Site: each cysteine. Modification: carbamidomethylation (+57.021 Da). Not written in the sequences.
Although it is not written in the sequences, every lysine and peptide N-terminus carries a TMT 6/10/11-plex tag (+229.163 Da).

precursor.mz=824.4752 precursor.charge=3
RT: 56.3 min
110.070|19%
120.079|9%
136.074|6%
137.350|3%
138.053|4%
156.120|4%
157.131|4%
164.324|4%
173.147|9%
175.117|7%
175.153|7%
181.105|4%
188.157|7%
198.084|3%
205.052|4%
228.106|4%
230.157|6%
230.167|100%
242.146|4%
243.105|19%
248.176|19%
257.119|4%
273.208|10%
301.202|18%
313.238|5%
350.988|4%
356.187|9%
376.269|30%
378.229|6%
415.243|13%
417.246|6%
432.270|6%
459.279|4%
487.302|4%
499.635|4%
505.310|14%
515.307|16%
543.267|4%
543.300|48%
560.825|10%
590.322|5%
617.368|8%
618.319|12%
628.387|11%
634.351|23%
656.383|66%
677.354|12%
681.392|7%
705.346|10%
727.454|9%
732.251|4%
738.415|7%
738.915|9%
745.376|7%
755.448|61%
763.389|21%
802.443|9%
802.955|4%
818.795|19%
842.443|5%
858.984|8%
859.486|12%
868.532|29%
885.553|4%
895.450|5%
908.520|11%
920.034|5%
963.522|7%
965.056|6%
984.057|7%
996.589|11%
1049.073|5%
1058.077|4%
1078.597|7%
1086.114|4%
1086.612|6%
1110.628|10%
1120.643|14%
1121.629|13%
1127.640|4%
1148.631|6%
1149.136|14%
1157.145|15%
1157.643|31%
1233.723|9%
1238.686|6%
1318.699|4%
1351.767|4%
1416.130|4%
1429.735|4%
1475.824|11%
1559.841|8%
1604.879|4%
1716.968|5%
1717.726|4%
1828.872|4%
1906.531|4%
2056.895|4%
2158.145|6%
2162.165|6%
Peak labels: 376.269 -> y1+ | 505.310 -> y2+ | 634.351 -> y3+ | 763.389 -> y4+ | 1120.643 -> y5+ | 560.825 -> y5++ | 1233.723 -> y6+ | 617.368 -> y6++ | 681.392 -> y7++ | 1475.824 -> y8+ | 738.415 -> y8++ | 802.443 -> y9++ | 1716.968 -> y10+ | 858.984 -> y10++ | 908.520 -> y11++ | 965.056 -> y12++ | 1086.114 -> y14++ | 301.202 -> b1+ | 415.243 -> b2+ | 543.300 -> b3+ | 656.383 -> b4+ | 755.448 -> b5+ | 868.532 -> b6+ | 996.589 -> b7+ | 1110.628 -> b8+ | 1238.686 -> b9+ | 1351.767 -> b10+ | 984.057 -> b13++ | 487.302 -> y2-H2O+ | 745.376 -> y4-H2O+ | 273.208 -> a1+ | 515.307 -> a3+ | 628.387 -> a4+ | 727.454 -> a5+ | 818.795 -> parent-NH3+++ | 242.146 -> int QL | 243.105 -> int NQ | 356.187 -> int NQL | 230.167 -> cleaved tag | 738.915 -> y8++ iso1 | 859.486 -> y10++ iso1 | 1086.612 -> y14++ iso1
Peptide matches:
#1 ANQLVLQNQLKEEEK (0.99)
Elemental formula: C100[13C]12H190N25[15N]3O33 | Matched intensity: 64% | Bond coverage: 14 of 14 | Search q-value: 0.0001 | Species: Mus musculus

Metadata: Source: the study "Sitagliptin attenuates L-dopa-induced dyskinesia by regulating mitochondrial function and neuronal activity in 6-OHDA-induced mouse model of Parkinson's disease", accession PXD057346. Organism of origin: Mus musculus. The sample: run type: fraction series; material: striatum; mixed conditions: vehicle + L-dopa and sitagliptin + L-dopa; fraction: fraction 01. Digestion was done with trypsin. Spectra were recorded on Orbitrap Exploris 240 using HCD fragmentation.